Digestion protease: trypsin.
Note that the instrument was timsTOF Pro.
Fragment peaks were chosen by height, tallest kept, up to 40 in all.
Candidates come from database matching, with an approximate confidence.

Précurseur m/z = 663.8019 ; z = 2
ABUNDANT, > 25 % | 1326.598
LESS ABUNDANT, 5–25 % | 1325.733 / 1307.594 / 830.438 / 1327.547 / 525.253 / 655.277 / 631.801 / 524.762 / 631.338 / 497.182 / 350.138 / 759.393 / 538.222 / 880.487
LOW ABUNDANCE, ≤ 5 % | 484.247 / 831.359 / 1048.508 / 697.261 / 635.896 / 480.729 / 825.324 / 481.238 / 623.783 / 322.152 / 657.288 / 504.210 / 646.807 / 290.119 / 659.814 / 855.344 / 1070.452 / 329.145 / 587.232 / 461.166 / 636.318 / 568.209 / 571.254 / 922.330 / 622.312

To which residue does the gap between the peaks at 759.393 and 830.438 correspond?
It works out to 71.045, which fits alanine (A) (residue mass 71.037).

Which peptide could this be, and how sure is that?
YDAM[Oxidation]AQENLQK (confidence 0.99)

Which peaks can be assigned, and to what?
1326.598 (prec), 830.438 (y7), 631.801 (prec-CH4SO^2), 524.762 (y9^2), 631.338 (y5), 350.138 (b3), 759.393 (y6), 1048.508 (y9), 480.729 (y8-NH3^2), 825.324 (b7), 504.210 (b5-CH4SO), 568.209 (b5), 922.330 (b8-NH3)